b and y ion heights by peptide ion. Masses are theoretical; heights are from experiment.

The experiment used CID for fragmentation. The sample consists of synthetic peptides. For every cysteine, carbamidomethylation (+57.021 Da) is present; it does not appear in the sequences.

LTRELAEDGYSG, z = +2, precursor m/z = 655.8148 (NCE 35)
326.135  5 [y3+]
371.240  5 [b3+]
383.156  5 [y4+]
407.227  1 [b7++]
464.740  6 [b8++]
493.251  5 [b9++]
498.183  17 [y5+]
500.283  6 [b4+]
548.749  2 [y10++]
574.783  100 [b10++]
599.273  6 [y11++]
613.367  40 [b5+]
618.299  91 [b11++]
627.226  24 [y6+]
684.404  40 [b6+]
698.263  23 [y7+]
811.347  5 [y8+]
813.446  62 [b7+]
928.473  37 [b8+]
940.389  5 [y9+]
985.495  26 [b9+]
1096.491  4 [y10+]
1148.558  75 [b10+]

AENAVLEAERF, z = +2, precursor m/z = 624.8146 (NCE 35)
201.087  2 [b2+]
315.130  3 [b3+]
322.187  9 [y2+]
326.158  3 [y5++]
386.167  9 [b4+]
451.230  9 [y3+]
485.235  23 [b5+]
522.267  20 [y4+]
524.775  13 [y9++]
542.275  100 [b10++]
589.296  5 [y10++]
598.320  22 [b6+]
651.310  26 [y5+]
727.362  10 [b7+]
764.394  51 [y6+]
798.399  9 [b8+]
863.462  16 [y7+]
927.442  8 [b9+]
934.499  3 [y8+]
1048.542  5 [y9+]
1083.543  6 [b10+]

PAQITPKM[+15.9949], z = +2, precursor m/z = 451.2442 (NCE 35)
166.053  22 [y1+]
169.097  26 [b2+]
246.628  2 [y4++]
294.148  28 [y2+]
297.156  83 [b3+]
367.199  12 [y6++]
368.721  2 [b7++]
391.201  100 [y3+]
402.718  3 [y7++]
410.240  43 [b4+]
492.249  72 [y4+]
511.287  34 [b5+]
605.333  73 [y5+]
608.340  38 [b6+]
733.391  60 [y6+]
736.435  21 [b7+]
804.428  22 [y7+]

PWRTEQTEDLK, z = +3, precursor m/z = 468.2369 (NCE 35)
147.113  3 [y1+]
260.197  43 [y2+]
284.139  2 [b2+]
335.669  1 [b5++]
399.698  3 [b6++]
440.240  3 [b3+]
450.222  3 [b7++]
514.743  3 [b8++]
541.288  1 [b4+]
560.286  6 [y9++]
572.257  100 [b9++]
605.314  2 [y5+]
628.799  2 [b10++]
653.325  15 [y10++]
670.331  2 [b5+]
798.389  3 [b6+]

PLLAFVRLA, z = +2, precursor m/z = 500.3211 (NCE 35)
203.139  1 [y2+]
211.144  40 [b2+]
324.228  27 [b3+]
359.240  11 [y3+]
395.265  25 [b4+]
399.255  22 [b7++]
451.795  2 [y8++]
455.797  38 [b8++]
458.309  23 [y4+]
542.334  13 [b5+]
605.377  56 [y5+]
641.402  8 [b6+]
676.414  68 [y6+]
789.498  100 [y7+]
797.503  7 [b7+]
902.582  6 [y8+]

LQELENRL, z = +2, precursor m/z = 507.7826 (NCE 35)
242.150  31 [b2+]
288.203  4 [y2+]
371.193  15 [b3+]
387.211  2 [y6++]
402.246  13 [y3+]
442.235  100 [b7++]
451.241  64 [y7++]
484.277  29 [b4+]
531.289  15 [y4+]
613.319  5 [b5+]
644.373  21 [y5+]
727.362  2 [b6+]
773.415  75 [y6+]
883.463  10 [b7+]
901.474  1 [y7+]

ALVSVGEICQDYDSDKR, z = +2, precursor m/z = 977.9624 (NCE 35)
303.214  33 [y2+]
371.229  11 [b4+]
418.241  6 [y3+]
505.273  39 [y4+]
513.728  11 [y8++]
620.300  22 [y5+]
650.285  22 [y10++]
656.361  17 [b7+]
743.317  44 [y12++]
769.445  17 [b8+]
783.363  83 [y6+]
792.852  28 [y13++]
836.368  89 [y14++]
885.902  61 [y15++]
890.907  22 [b16++]
898.390  50 [y7+]
929.476  17 [b9+]
942.444  78 [y16++]
1026.449  22 [y8+]
1057.535  6 [b10+]
1172.562  28 [b11+]
1186.479  100 [y9+]
1299.563  50 [y10+]
1335.625  11 [b12+]
1428.606  17 [y11+]
1450.652  17 [b13+]
1485.627  94 [y12+]
1584.696  6 [y13+]
1652.711  22 [b15+]
1671.728  11 [y14+]
1780.806  11 [b16+]

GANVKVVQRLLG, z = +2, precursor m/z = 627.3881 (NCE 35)
243.109  13 [b3+]
285.174  2 [b6++]
342.177  21 [b4+]
343.221  3 [y6++]
398.737  2 [b8++]
456.803  19 [y8++]
458.309  14 [y4+]
470.272  7 [b5+]
476.788  20 [b9++]
506.337  11 [y9++]
533.330  31 [b10++]
563.359  13 [y10++]
569.341  34 [b6+]
586.367  26 [y5+]
589.872  60 [b11++]
598.877  5 [y11++]
668.409  11 [b7+]
685.436  72 [y6+]
784.504  100 [y7+]
796.468  6 [b8+]
912.599  61 [y8+]
952.569  4 [b9+]
1011.667  5 [y9+]
1065.653  1 [b10+]